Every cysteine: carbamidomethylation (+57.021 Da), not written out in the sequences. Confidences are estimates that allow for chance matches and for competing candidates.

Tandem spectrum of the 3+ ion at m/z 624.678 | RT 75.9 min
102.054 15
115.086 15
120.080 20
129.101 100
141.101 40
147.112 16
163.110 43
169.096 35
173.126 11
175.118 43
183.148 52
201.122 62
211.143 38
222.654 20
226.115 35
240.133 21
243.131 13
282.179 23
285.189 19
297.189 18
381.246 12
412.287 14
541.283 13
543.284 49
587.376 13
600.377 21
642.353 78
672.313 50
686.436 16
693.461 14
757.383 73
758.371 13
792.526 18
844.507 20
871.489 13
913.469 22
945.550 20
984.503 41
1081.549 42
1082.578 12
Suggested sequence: (+43.01)-IKEEDGIVTGTVIEVVK
Chance of being right: 40%
Next best: IK(+43.01)EEDGIVTGTVIEVVK [20%]
Neutral mass: 1871.012 Da
Fragment assignments, taking the likeliest candidate:
102.054 15 immonium E
115.086 15 ?
120.080 20 ?
129.101 100 a1
141.101 40 ?
147.112 16 y1
163.110 43 ?
169.096 35 ?
173.126 11 y3²⁺
175.118 43 ?
183.148 52 ?
201.122 62 ?
211.143 38 ?
222.654 20 ?
226.115 35 ?
240.133 21 ?
243.131 13 ?
282.179 23 ?
285.189 19 b2
297.189 18 ?
381.246 12 ?
412.287 14 ?
541.283 13 ?
543.284 49 ?
587.376 13 y5
600.377 21 ?
642.353 78 ?
672.313 50 ?
686.436 16 y6
693.461 14 ?
757.383 73 ?
758.371 13 ?
792.526 18 ?
844.507 20 y8
871.489 13 ?
913.469 22 ?
945.550 20 y9
984.503 41 ?
1081.549 42 ?
1082.578 12 ?

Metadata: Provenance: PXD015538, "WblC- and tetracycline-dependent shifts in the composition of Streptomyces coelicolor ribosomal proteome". The biological source of the sample is Streptomyces coelicolor A3(2). Experimental condition: strain: A3(2); material: 70S ribosome fraction; genotype: wild type; treatment: untreated. Enzyme: trypsin. Instrument: Q Exactive, HCD.